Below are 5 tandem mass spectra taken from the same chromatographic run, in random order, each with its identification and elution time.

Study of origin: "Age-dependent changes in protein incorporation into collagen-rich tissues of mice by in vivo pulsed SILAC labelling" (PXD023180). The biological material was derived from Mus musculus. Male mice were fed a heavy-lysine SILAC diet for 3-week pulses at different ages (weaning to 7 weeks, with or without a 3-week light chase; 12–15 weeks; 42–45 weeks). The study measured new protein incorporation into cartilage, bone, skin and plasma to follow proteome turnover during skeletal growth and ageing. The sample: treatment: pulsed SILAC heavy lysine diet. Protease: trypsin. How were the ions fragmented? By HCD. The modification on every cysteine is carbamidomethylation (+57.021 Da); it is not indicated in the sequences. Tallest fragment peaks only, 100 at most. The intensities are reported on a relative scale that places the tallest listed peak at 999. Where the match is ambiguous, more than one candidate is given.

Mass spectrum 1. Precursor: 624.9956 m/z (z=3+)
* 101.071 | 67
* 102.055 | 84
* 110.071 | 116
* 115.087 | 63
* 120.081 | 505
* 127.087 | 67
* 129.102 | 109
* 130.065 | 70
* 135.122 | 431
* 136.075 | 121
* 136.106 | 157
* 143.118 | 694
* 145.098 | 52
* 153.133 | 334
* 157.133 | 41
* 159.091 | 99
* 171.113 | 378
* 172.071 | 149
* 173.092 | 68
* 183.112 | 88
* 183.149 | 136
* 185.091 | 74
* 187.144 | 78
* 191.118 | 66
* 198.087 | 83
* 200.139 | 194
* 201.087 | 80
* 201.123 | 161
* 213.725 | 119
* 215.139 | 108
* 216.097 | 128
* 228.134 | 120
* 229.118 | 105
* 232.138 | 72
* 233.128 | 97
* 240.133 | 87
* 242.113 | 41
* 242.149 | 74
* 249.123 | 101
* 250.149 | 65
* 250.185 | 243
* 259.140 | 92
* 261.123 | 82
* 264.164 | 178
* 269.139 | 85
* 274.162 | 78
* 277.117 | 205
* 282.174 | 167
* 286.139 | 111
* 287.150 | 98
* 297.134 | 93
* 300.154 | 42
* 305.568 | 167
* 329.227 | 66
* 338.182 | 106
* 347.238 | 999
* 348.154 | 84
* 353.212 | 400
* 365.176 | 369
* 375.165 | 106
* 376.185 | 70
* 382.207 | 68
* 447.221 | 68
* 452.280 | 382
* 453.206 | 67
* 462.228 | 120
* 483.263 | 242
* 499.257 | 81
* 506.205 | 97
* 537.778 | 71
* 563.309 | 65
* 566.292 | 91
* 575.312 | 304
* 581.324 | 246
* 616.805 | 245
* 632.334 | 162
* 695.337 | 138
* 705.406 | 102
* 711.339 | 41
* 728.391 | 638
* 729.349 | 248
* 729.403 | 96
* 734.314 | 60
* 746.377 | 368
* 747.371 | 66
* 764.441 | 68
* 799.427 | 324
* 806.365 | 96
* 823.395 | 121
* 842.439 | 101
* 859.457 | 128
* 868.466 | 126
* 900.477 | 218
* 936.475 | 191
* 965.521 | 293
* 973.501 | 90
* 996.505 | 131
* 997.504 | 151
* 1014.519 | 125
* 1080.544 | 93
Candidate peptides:
#1 K(+6)DDPIGNLNTAFEVAEK(+6) [99%]
Peak identities: {"y1": 153.133, "y2": 282.174, "y3": 353.212, "y4": 452.280, "y5": 581.324, "y6": 728.391, "y7": 799.427, "y8": 900.477, "y9": 1014.519, "b2": 250.149, "b3": 365.176, "b4": 462.228, "b5": 575.312, "b6": 632.334, "b7": 746.377, "b8": 859.457, "b9": 973.501, "b10++": 537.778, "y1-H2O": 135.122, "y1-NH3": 136.106, "y2-H2O": 264.164, "y5-H2O": 563.309, "y9-H2O": 996.505, "b2-H2O": 232.138, "b7-NH3": 729.349, "b8-NH3": 842.439, "EVA internal": 300.154, "AFE internal": 348.154, "FEV internal": 376.185, "PIGN internal": 382.207, "AFEV internal": 447.221, "imm. E": 102.055, "imm. F": 120.081, "y9-H2O isotope": 997.504}
Elution time: 49.2 minutes

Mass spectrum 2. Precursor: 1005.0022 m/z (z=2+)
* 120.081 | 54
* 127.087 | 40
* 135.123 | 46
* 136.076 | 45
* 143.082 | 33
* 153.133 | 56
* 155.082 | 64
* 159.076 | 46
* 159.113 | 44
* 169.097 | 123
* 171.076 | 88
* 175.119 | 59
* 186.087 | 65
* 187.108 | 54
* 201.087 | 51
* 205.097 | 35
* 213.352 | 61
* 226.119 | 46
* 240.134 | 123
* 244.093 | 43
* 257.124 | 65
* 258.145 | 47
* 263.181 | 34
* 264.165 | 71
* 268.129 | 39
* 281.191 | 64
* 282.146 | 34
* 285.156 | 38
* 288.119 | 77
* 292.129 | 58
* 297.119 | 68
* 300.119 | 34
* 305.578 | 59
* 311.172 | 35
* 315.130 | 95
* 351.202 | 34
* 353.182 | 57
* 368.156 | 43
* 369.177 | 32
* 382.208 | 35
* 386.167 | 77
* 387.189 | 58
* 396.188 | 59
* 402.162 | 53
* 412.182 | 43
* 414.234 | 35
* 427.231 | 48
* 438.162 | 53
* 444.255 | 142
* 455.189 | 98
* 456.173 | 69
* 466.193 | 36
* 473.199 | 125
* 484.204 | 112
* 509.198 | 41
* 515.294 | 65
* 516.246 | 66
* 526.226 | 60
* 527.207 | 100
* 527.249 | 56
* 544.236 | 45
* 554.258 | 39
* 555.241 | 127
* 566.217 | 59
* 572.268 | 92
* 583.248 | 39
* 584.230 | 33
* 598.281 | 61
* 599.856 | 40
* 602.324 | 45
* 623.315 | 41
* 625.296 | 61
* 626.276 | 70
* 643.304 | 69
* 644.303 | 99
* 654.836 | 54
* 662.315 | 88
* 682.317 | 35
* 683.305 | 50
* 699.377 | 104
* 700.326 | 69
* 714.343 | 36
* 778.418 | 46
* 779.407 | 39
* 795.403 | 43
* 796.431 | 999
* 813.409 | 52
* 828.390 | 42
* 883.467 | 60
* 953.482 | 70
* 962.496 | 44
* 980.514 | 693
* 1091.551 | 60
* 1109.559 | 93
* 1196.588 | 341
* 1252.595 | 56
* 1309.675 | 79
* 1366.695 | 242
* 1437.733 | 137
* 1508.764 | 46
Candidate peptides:
#1 VSAENAAGLSEPSPPSAYQK(+6) [99%]
Peak identities: {"y1": 153.133, "y2": 281.191, "y3": 444.255, "y4": 515.294, "y5": 602.324, "y6": 699.377, "y7": 796.431, "y8": 883.467, "y9": 980.514, "y10": 1109.559, "y11": 1196.588, "y12": 1309.675, "y13": 1366.695, "y14": 1437.733, "y15": 1508.764, "b2": 187.108, "b3": 258.145, "b4": 387.189, "b6": 572.268, "b7": 643.304, "b8": 700.326, "b9": 813.409, "y1-H2O": 135.123, "y2-H2O": 263.181, "y2-NH3": 264.165, "y3-NH3": 427.231, "y7-H2O": 778.418, "y7-NH3": 779.407, "y9-H2O": 962.496, "y10-H2O": 1091.551, "b2-H2O": 169.097, "b3-H2O": 240.134, "b4-H2O": 369.177, "b5-NH3": 484.204, "b6-H2O": 554.258, "b6-NH3": 555.241, "b7-H2O": 625.296, "b7-NH3": 626.276, "b8-H2O": 682.317, "b8-NH3": 683.305, "b9-H2O": 795.403, "a2": 159.113, "AA internal": 143.082, "SA internal": 159.076, "NA internal": 186.087, "AE internal": 201.087, "EN internal": 244.093, "NAA internal": 257.124, "PSP internal": 282.146, "SAE internal": 288.119, "YQ internal": 292.129, "AEN-H2O internal": 297.119, "AEN internal": 315.130, "PPSA internal": 353.182, "AENA internal": 386.167, "SAEN internal": 402.162, "PPSAY internal": 516.246, "PPSAYQ internal": 644.303, "imm. Y": 136.076}
Elution time: 38.5 minutes

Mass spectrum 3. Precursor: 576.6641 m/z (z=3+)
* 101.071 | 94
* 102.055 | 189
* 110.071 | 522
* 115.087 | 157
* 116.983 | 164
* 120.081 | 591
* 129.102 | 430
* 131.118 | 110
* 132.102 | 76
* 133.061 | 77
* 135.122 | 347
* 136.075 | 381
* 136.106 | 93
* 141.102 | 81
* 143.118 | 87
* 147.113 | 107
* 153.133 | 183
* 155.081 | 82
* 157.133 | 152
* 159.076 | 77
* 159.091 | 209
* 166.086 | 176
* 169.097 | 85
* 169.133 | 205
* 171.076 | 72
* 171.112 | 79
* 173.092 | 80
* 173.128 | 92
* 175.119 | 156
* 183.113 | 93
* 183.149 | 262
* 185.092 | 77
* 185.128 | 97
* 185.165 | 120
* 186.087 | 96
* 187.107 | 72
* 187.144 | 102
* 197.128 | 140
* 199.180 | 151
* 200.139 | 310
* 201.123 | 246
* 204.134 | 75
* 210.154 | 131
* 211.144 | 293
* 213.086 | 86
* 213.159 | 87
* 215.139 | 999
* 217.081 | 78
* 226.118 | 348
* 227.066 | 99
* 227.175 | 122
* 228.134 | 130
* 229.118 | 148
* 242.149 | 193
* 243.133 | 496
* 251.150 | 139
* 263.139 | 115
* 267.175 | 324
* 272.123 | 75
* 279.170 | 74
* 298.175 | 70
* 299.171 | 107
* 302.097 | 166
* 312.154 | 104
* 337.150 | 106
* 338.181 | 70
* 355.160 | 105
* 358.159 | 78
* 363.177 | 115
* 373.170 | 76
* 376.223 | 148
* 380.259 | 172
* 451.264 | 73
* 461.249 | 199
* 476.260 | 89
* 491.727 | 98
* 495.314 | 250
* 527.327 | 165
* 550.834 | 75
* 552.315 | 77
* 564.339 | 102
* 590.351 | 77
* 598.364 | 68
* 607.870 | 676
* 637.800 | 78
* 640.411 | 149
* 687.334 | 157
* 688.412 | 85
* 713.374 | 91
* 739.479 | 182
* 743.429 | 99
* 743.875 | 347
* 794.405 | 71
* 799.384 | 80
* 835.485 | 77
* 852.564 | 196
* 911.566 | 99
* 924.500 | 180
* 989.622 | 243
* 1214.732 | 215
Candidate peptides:
#1 IEDGVPQHLVLFLGGK(+6) [99%]
Peak identities: {"y1": 153.133, "y2": 210.154, "y3": 267.175, "y4": 380.259, "y5": 527.327, "y6": 640.411, "y7": 739.479, "y8": 852.564, "y9": 989.622, "y9++": 495.314, "y11": 1214.732, "y11++": 607.870, "y14++": 743.429, "b2": 243.133, "b3": 358.159, "y1-H2O": 135.122, "y1-NH3": 136.106, "y10-NH3++": 550.834, "a2": 215.139, "LGG internal": 228.134, "DGV internal": 272.123, "EDG internal": 302.097, "PQH internal": 363.177, "PQHL internal": 476.260, "PQHLVL internal": 688.412, "imm. Q": 101.071, "imm. E": 102.055, "imm. H": 110.071, "imm. F": 120.081}
Elution time: 54.8 minutes

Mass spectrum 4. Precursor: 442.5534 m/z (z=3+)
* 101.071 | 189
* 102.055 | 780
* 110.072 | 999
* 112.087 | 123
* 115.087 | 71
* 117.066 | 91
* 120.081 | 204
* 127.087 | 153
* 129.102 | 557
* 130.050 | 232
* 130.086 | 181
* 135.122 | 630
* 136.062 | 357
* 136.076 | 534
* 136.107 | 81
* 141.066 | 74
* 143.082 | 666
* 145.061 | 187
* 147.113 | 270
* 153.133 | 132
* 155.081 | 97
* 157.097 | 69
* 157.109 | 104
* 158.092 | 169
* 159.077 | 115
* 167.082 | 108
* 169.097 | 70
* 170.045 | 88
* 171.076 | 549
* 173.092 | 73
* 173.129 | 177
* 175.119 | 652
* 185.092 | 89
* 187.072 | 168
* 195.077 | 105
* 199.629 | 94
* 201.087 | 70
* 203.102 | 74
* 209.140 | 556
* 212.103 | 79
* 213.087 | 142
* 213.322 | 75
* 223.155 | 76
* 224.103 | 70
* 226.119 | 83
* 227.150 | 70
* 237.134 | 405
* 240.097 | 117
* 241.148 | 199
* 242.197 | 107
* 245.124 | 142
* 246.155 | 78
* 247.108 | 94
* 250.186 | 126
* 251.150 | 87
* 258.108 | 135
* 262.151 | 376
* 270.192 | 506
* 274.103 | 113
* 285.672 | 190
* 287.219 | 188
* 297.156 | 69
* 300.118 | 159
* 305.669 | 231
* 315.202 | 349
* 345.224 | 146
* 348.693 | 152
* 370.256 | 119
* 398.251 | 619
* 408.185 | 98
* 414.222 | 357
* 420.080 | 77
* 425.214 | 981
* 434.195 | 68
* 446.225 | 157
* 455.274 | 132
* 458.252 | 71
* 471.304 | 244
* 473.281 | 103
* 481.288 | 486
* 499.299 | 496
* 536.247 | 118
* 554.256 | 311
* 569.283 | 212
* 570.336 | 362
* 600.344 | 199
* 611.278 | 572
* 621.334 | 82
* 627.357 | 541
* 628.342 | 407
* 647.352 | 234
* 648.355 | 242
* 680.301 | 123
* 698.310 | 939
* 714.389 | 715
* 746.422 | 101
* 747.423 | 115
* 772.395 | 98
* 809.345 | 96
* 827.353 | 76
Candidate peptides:
#1 RLQTESGEYSR [99%]
Peak identities: {"y1": 175.119, "y2": 262.151, "y3": 425.214, "y4": 554.256, "y5": 611.278, "y6": 698.310, "y7": 827.353, "b2": 270.192, "b3": 398.251, "b3++": 199.629, "b4": 499.299, "b5": 628.342, "b7": 772.395, "y1-H2O": 157.109, "y1-NH3": 158.092, "y2-NH3": 245.124, "y3-NH3": 408.185, "y4-H2O": 536.247, "y6-H2O": 680.301, "y7-H2O": 809.345, "b2-NH3++": 127.087, "b4-H2O": 481.288, "b4-H2O++": 241.148, "b5-H2O++": 305.669, "a2": 242.197, "a3": 370.256, "a4": 471.304, "a5": 600.344, "ESG internal": 274.103, "imm. Q": 101.071, "imm. E": 102.055, "imm. R-NH3": 112.087, "imm. Y": 136.076}
Elution time: 23.0 minutes

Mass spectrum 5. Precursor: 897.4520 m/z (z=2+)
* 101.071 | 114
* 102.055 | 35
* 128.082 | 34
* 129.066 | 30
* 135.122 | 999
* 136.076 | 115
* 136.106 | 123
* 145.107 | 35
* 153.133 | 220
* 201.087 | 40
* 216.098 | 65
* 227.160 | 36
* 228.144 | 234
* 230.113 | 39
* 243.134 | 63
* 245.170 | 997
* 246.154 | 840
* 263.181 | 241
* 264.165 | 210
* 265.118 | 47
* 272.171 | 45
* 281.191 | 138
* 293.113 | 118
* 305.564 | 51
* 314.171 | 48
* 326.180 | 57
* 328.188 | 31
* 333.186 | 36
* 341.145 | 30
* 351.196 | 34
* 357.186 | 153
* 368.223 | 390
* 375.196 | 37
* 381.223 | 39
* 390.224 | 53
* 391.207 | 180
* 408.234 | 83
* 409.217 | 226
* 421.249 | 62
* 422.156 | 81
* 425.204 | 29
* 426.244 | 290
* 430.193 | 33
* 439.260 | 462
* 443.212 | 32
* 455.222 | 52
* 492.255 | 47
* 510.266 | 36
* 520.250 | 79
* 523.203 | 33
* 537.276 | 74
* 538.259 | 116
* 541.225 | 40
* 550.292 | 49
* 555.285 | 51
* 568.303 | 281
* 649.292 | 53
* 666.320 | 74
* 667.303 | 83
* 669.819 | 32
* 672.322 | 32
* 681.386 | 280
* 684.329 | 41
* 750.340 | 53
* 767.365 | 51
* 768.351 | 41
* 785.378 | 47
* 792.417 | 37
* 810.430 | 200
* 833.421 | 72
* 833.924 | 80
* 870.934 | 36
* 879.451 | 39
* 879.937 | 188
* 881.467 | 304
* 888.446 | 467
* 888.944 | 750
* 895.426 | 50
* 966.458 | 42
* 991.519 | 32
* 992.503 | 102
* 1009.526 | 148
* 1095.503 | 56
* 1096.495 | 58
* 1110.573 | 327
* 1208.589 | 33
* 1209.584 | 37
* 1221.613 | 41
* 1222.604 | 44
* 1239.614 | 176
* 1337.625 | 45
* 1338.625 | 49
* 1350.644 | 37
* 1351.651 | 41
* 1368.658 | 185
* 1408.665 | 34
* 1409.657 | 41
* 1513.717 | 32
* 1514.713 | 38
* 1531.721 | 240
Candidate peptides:
#1 QK(+6)YEETQAELEASQK(+6) [99%]
Peak identities: {"y1": 153.133, "y2": 281.191, "y3": 368.223, "y4": 439.260, "y5": 568.303, "y6": 681.386, "y7": 810.430, "y8": 881.467, "y9": 1009.526, "y10": 1110.573, "y11": 1239.614, "y12": 1368.658, "y13": 1531.721, "y14++": 833.421, "b2": 263.181, "b3": 426.244, "b4": 555.285, "b5": 684.329, "b6": 785.378, "b13": 1513.717, "y1-H2O": 135.122, "y1-NH3": 136.106, "y2-NH3": 264.165, "y3-NH3": 351.196, "y4-H2O": 421.249, "y5-H2O": 550.292, "y7-H2O": 792.417, "y9-H2O": 991.519, "y9-NH3": 992.503, "y11-H2O": 1221.613, "y12-H2O": 1350.644, "b2-H2O": 245.170, "b2-NH3": 246.154, "b3-H2O": 408.234, "b3-NH3": 409.217, "b4-H2O": 537.276, "b4-NH3": 538.259, "b5-H2O": 666.320, "b5-NH3": 667.303, "b6-H2O": 767.365, "b6-NH3": 768.351, "b7-H2O": 895.426, "b8-H2O": 966.458, "b9-H2O": 1095.503, "b9-NH3": 1096.495, "b10-H2O": 1208.589, "b11-H2O": 1337.625, "b11-NH3": 1338.625, "b12-H2O": 1408.665, "b12-NH3": 1409.657, "a1": 101.071, "precursor-H2O++": 888.446, "precursor-NH3++": 888.944, "AE internal": 201.087, "SQ internal": 216.098, "TQ internal": 230.113, "EL internal": 243.134, "YE-CO internal": 265.118, "YE internal": 293.113, "AEL internal": 314.171, "YEE internal": 422.156, "ETQA internal": 430.193, "AELE internal": 443.212, "YEET internal": 523.203, "imm. E": 102.055, "imm. Y": 136.076, "y14++ isotope": 833.924, "b10-H2O isotope": 1209.584, "y12-H2O isotope": 1351.651, "b13 isotope": 1514.713}
Elution time: 28.0 minutes